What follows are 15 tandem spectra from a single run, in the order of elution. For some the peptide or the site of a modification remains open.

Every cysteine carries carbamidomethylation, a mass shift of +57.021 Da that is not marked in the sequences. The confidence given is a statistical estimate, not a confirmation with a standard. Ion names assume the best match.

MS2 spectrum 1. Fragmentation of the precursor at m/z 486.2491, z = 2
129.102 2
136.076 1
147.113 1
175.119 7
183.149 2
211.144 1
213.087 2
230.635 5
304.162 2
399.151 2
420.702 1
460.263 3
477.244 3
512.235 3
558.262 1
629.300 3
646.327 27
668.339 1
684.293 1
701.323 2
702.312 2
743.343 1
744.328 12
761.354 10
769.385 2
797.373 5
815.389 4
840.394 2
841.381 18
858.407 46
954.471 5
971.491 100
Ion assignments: 175.119 [y(1) +R] | 304.162 [y(2) +E] | 460.263 [y(3) +R] | 646.327 [y(5) +AD] | 761.354 [y(6) +D] | 858.407 [y(7) +P] | 211.144 [b(2) +LP] | 512.235 [b(5) +DAD] | 668.339 [b(6) +R] | 797.373 [b(7) +E] | 558.262 [y(4)-NH3] | 629.300 [y(5)-NH3] | 743.343 [y(6)-H2O] | 744.328 [y(6)-NH3] | 840.394 [y(7)-H2O] | 841.381 [y(7)-NH3] | 420.702 [y(7)-H2O²⁺] | 183.149 [a(2)] | 769.385 [a(7)] | 477.244 [precursor-H2O²⁺] | 971.491 [precursor] | 213.087 [internal PD] | 399.151 [internal PDAD] | 684.293 [internal PDADRE]
Rank 1: LPDADRER (0.99)
Explained intensity: 92% | Backbone bonds with an ion: 6 of 7 | Cleavage: one end was not made by the enzyme

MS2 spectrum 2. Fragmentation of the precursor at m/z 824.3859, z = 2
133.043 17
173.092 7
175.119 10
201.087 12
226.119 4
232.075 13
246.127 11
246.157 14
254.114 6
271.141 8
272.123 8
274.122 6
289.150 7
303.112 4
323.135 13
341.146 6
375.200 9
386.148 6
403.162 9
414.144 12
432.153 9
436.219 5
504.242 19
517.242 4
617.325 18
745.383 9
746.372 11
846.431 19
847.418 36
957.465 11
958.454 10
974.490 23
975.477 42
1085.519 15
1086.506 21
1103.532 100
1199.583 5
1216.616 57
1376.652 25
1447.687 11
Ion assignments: 175.119 [y(1) +R] | 246.157 [y(2) +A] | 375.200 [y(3) +E] | 504.242 [y(4) +E] | 617.325 [y(5) +I] | 746.372 [y(6) +Q(deam)] | 847.418 [y(7) +T] | 975.477 [y(8) +Q] | 1103.532 [y(9) +Q] | 1216.616 [y(10) +L] | 1376.652 [y(11) +C] | 1447.687 [y(12) +A] | 201.087 [b(2) +EA] | 272.123 [b(3) +A] | 432.153 [b(4) +C] | 957.465 [y(8)-H2O] | 958.454 [y(8)-NH3] | 1085.519 [y(9)-H2O] | 1086.506 [y(9)-NH3] | 1199.583 [y(10)-NH3] | 254.114 [b(3)-H2O] | 414.144 [b(4)-H2O] | 173.092 [a(2)] | 232.075 [internal AC] | 246.127 [internal CL-CO] | 274.122 [internal CL] | 303.112 [internal AAC] | 133.043 [imm(C(cam))]
Rank 1: EAACLQQTQ(deam)IEEAR (0.75); or EAACLQQ(deam)TQIEEAR (0.20)
Too few site-determining ions to place the modification firmly.

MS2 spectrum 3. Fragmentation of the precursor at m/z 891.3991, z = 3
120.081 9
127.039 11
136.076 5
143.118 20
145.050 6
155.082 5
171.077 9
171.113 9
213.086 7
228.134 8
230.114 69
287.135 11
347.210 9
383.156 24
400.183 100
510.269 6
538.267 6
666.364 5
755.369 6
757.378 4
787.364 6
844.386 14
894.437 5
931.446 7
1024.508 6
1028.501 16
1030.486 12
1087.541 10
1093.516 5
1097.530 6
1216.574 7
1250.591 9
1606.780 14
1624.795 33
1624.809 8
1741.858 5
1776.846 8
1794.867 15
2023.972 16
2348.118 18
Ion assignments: 1250.591 [y(10)] | 844.386 [b(7)] | 1776.846 [b(15)]
Rank 1: VWDKEGEMEVAM(ox)QKVNTMWQES via the M+1 peak (0.15); or AASQTSEM(ox)KDKSN(deam)GLESQVNQCDK (0.15)

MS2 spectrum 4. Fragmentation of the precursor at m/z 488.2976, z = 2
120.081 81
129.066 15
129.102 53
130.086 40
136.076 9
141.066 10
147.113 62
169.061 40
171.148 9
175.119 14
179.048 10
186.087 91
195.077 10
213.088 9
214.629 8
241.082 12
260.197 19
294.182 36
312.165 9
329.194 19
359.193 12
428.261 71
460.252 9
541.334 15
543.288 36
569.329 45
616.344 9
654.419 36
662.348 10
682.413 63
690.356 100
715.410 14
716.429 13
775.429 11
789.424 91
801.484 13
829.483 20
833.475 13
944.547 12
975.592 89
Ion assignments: 147.113 [y(1) +K] | 294.182 [y(2) +F] | 833.475 [y(7)] | 359.193 [b(3) +K(me)ES] | 569.329 [b(5) +PL] | 682.413 [b(6) +L] | 829.483 [b(7) +F] | 129.102 [y(1)-H2O] | 130.086 [y(1)-NH3] | 541.334 [a(5)] | 654.419 [a(6)] | 801.484 [a(7)] | 975.592 [precursor] | 120.081 [imm(F)]
Rank 1: K(me)ESPLLFK (0.85)
Explained intensity: 47% | Backbone bonds with an ion: 5 of 7

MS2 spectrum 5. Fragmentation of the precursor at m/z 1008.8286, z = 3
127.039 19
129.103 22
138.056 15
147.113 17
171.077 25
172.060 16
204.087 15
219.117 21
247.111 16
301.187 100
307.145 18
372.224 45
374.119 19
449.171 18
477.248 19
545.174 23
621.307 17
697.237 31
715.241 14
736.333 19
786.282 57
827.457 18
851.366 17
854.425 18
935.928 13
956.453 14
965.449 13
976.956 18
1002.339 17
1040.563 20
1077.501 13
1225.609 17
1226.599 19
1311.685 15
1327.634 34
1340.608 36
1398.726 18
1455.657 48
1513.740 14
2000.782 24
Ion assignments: 147.113 [y(1) +K] | 301.187 [y(3) +PG] | 372.224 [y(4) +A] | 827.457 [y(8)] | 1040.563 [y(10) +NV] | 1311.685 [y(13) +GDV] | 1398.726 [y(14) +S] | 1226.599 [b(10)] | 1327.634 [b(11) +T] | 129.103 [y(1)-H2O] | 621.307 [b(5)-NH3]
Rank 1: KN(deam)HKEEMSQLTGQNSGDVNVEINVAPGK (0.40); or KNHKEEMSQ(deam)LTGQNSGDVNVEINVAPGK (0.25); or KNHKEEMSQLTGQN(deam)SGDVNVEINVAPGK (0.15)
Too few site-determining ions to place the modification firmly.

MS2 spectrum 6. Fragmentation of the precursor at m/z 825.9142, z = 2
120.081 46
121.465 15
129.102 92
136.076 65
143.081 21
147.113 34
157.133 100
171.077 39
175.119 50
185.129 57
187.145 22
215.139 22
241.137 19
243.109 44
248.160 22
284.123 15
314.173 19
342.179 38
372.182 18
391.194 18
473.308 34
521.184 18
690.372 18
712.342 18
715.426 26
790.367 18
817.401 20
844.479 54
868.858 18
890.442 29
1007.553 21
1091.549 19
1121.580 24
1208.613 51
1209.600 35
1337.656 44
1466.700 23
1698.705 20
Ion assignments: 147.113 [y(1) +K] | 473.308 [y(4) +GK(fo)I] | 715.426 [y(6) +LE] | 844.479 [y(7) +E] | 1121.580 [y(9) +NY] | 1208.613 [y(10) +S] | 1337.656 [y(11) +E] | 1466.700 [y(12) +E] | 185.129 [b(2) +AL] | 314.173 [b(3) +E] | 129.102 [y(1)-H2O] | 157.133 [a(2)] | 817.401 [precursor-NH3²⁺] | 136.076 [imm(Y)]
Rank 1: ALEESNYELEGK(fo)IK (0.85)
Explained intensity: 52% | Backbone bonds with an ion: 8 of 13

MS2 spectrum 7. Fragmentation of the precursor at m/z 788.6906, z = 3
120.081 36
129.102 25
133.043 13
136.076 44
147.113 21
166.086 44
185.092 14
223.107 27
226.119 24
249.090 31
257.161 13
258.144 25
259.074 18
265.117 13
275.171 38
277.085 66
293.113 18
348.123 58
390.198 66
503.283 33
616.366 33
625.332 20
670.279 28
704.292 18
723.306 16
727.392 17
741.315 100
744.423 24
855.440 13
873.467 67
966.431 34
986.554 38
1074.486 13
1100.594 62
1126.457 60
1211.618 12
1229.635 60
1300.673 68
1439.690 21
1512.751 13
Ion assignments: 166.086 [y(1) +F] | 223.107 [y(2) +G] | 670.279 [b(6)] | 741.315 [b(7) +A] | 966.431 [b(9) +PQ] | 1126.457 [b(10) +C] | 723.306 [b(7)-H2O] | 625.332 [internal PQGTLQ] | 120.081 [imm(F)] | 133.043 [imm(C(cam))] | 136.076 [imm(Y)]
Rank 1: HSQTTDAPQCPQGTLQVYEGF (0.90)
Explained intensity: 31% | Backbone bonds with an ion: 6 of 20 | Cleavage: one end was not made by the enzyme

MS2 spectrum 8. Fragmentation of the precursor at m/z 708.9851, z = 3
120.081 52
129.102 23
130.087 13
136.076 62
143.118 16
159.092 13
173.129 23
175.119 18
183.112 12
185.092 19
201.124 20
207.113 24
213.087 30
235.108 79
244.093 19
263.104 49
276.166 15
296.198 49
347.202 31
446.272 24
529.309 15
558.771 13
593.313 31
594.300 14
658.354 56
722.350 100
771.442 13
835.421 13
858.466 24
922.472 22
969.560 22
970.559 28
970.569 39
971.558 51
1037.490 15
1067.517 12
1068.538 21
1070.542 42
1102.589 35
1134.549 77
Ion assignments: 175.119 [y(1) +R] | 276.166 [y(2) +T] | 347.202 [y(3) +A] | 446.272 [y(4) +V] | 593.313 [y(5) +M(ox)] | 722.350 [y(6) +E] | 835.421 [y(7) +I] | 922.472 [y(8) +S] | 1037.490 [y(9) +D] | 1134.549 [y(10) +P] | 263.104 [b(2) +DF] | 529.309 [y(5)-CH4SO] | 658.354 [y(6)-CH4SO] | 858.466 [y(8)-CH4SO] | 1070.542 [y(10)-CH4SO] | 558.771 [y(10)-H2O²⁺] | 235.108 [a(2)] | 173.129 [internal SI-CO] | 183.112 [internal SI-H2O] | 185.092 [internal DP-CO] | 201.124 [internal SI] | 213.087 [internal DP] | 244.093 [internal N(deam)Q] | 120.081 [imm(F)]
Rank 1: DFLN(deam)QEGADPDSIEM(ox)VATR (0.65); or DFLNQ(deam)EGADPDSIEM(ox)VATR (0.30)
Too few site-determining ions to place the modification firmly.

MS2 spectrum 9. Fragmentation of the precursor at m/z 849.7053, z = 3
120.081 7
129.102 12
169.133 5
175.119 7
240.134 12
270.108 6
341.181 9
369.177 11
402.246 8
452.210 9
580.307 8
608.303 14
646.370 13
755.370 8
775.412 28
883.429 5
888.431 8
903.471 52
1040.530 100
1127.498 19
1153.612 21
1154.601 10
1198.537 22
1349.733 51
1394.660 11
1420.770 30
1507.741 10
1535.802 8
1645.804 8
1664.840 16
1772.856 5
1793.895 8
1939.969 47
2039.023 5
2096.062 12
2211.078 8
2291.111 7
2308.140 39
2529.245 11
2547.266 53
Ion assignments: 175.119 [y(1) +R] | 580.307 [y(4) +YLE]
Rank 1: KDLAEM(ox)QEWMTQ(deam)AEEEYLER via the M+1 peak (0.15); or KDLAEM(ox)Q(deam)EWMTQAEEEYLER via the M+1 peak (0.15)

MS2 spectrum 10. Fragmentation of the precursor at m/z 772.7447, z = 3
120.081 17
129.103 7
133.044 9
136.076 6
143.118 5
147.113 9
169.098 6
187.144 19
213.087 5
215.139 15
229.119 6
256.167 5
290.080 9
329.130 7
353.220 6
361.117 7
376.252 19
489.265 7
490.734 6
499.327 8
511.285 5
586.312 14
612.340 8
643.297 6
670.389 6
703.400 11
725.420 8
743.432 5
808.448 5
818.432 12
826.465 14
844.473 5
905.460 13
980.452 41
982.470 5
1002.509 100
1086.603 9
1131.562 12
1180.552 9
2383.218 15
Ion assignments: 147.113 [y(1) +K] | 489.265 [y(4) +ENV] | 703.400 [y(6) +TI] | 818.432 [y(7) +D] | 905.460 [y(8) +S] | 1002.509 [y(9) +P] | 1131.562 [y(10) +E] | 215.139 [b(2) +TL] | 743.432 [b(7)] | 844.473 [b(8) +T] | 1086.603 [b(10) +LE] | 129.103 [y(1)-H2O] | 511.285 [b(5)-H2O] | 612.340 [b(6)-H2O] | 725.420 [b(7)-H2O] | 826.465 [b(8)-H2O] | 187.144 [a(2)] | 229.119 [internal EV] | 643.297 [internal PSDTIE]
Rank 1: TLTGK(fo)TITLEVEPSDTIENVK (0.85)
Explained intensity: 56% | Backbone bonds with an ion: 11 of 20

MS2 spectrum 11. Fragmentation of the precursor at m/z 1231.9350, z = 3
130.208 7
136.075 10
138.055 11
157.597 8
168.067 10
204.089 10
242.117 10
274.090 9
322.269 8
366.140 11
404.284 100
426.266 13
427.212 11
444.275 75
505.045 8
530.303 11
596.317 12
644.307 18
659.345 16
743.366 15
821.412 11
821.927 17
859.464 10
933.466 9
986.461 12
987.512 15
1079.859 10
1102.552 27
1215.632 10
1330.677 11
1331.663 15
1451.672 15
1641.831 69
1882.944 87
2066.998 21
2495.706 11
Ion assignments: 530.303 [y(4)] | 659.345 [y(5) +E] | 859.464 [y(7) +SI] | 987.512 [y(8) +Q] | 1102.552 [y(9) +D] | 1215.632 [y(10) +I] | 1330.677 [y(11) +D] | 1641.831 [y(14) +PTL] | 821.412 [y(14)²⁺] | 1882.944 [y(17) +PGS] | 2066.998 [y(19) +PS] | 644.307 [b(6)] | 743.366 [b(7) +V] | 986.461 [b(10) +N(deam)GA] | 933.466 [y(17)-NH3²⁺] | 1451.672 [b(15)-H2O]
Rank 1: FPGDQVVN(deam)GAGPELSTGPSPGSPTLDIDQSIEQLNR (0.90)
Explained intensity: 49% | Backbone bonds with an ion: 13 of 35

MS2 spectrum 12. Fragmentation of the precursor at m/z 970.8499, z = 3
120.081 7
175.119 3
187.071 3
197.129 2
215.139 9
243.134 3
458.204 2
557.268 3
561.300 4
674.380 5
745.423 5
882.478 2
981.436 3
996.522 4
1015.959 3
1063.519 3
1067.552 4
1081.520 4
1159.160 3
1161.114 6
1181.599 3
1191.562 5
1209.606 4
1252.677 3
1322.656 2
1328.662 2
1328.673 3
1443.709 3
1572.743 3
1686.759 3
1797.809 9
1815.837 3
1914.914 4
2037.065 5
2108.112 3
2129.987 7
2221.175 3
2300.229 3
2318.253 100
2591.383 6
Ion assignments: 175.119 [y(1) +R] | 2037.065 [y(20)] | 2108.112 [y(21) +A] | 2221.175 [y(22) +L] | 2318.253 [y(23) +P] | 1252.677 [y(25)²⁺ +SV] | 2591.383 [y(26) +S] | 1063.519 [y(10)-NH3] | 2300.229 [y(23)-H2O] | 197.129 [internal VP] | 215.139 [internal LE-CO] | 243.134 [internal LE] | 120.081 [imm(F)]
Rank 1: ATFSSVPLAASISAVSLEVAQPGPSN(deam)RPR (0.40); or ATFSSVPLAASISAVSLEVAQ(deam)PGPSNRPR (0.30)
Too few site-determining ions to place the modification firmly.

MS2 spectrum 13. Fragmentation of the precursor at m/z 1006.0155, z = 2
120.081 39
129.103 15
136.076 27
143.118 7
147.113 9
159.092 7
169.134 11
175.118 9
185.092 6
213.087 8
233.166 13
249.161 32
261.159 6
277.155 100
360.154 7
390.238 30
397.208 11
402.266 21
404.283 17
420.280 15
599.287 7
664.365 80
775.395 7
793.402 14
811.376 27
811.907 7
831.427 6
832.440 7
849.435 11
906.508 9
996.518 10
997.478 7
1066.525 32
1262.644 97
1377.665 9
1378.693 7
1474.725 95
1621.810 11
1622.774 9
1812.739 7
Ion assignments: 147.113 [y(1) +K] | 397.208 [y(3) +SY] | 664.365 [y(6) +PGI] | 793.402 [y(7) +E] | 1066.525 [y(9) +CL] | 1262.644 [y(11) +PV] | 1377.665 [y(12) +N(deam)] | 1474.725 [y(13) +P] | 277.155 [b(2) +YL] | 390.238 [b(3) +I] | 129.103 [y(1)-H2O] | 775.395 [y(7)-H2O] | 249.161 [a(2)] | 185.092 [internal PN(deam)-CO] | 213.087 [internal PN(deam)] | 233.166 [internal IF-CO] | 261.159 [internal IF] | 360.154 [internal FPN(deam)] | 599.287 [internal PVCLE] | 120.081 [imm(F)] | 136.076 [imm(Y)]
Rank 1: YLIFPN(deam)PVCLEPGISYK (0.99)
Explained intensity: 76% | Backbone bonds with an ion: 10 of 16

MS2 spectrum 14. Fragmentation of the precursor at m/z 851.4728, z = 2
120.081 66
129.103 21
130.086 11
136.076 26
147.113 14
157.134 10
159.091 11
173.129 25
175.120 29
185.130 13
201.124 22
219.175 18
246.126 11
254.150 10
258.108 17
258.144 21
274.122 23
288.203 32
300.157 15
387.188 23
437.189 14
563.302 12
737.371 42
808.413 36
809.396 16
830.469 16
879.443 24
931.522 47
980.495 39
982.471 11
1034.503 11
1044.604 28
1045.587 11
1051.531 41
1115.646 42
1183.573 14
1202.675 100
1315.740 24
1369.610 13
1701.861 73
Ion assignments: 175.120 [y(1) +R] | 288.203 [y(2) +L] | 830.469 [y(7)] | 931.522 [y(8) +T] | 1044.604 [y(9) +L] | 1115.646 [y(10) +A] | 1202.675 [y(11) +S] | 201.124 [b(2) +SL] | 258.144 [b(3) +G] | 387.188 [b(4) +E] | 173.129 [a(2)] | 300.157 [internal LGE]
Rank 1: SLGEISALTSK(fo)LADLR (0.85)
Explained intensity: 39% | Backbone bonds with an ion: 10 of 15

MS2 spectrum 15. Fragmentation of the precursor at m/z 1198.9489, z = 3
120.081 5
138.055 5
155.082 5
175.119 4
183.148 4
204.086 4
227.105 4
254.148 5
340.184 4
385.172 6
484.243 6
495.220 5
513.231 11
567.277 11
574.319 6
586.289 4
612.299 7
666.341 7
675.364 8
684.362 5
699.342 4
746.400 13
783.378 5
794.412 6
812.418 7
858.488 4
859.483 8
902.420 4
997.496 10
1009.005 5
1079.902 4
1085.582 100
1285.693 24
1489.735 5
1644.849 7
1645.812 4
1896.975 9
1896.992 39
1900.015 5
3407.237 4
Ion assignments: 574.319 [y(6)] | 675.364 [y(7) +T] | 746.400 [y(8) +A] | 859.483 [y(9) +I] | 1085.582 [y(11) +PE] | 1285.693 [y(13) +SL] | 1896.992 [y(20)] | 902.420 [b(9)] | 684.362 [y(14)-NH3²⁺] | 997.496 [b(10)-H2O] | 155.082 [internal PG] | 254.148 [internal VPG] | 340.184 [internal LPE] | 385.172 [internal PTGE] | 513.231 [internal PGVSGD]
Rank 1: GEETGIDVTLPTGEVTVPGVSGDVSLPEIATGGLE(me)GK (0.30); or GEETGIDVTLPTGEVTVPGVSGDVSLPEIATGGLEGK(me) (0.10)
Too few site-determining ions to place the modification firmly.

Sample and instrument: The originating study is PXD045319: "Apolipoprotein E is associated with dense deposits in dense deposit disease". Organism of origin: Homo sapiens. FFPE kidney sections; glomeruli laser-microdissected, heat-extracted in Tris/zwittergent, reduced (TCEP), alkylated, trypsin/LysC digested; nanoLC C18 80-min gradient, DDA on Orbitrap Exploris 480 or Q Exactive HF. Sample conditions: material: laser-microdissected glomeruli (FFPE kidney biopsy). Proteins were subjected to digestion with trypsin.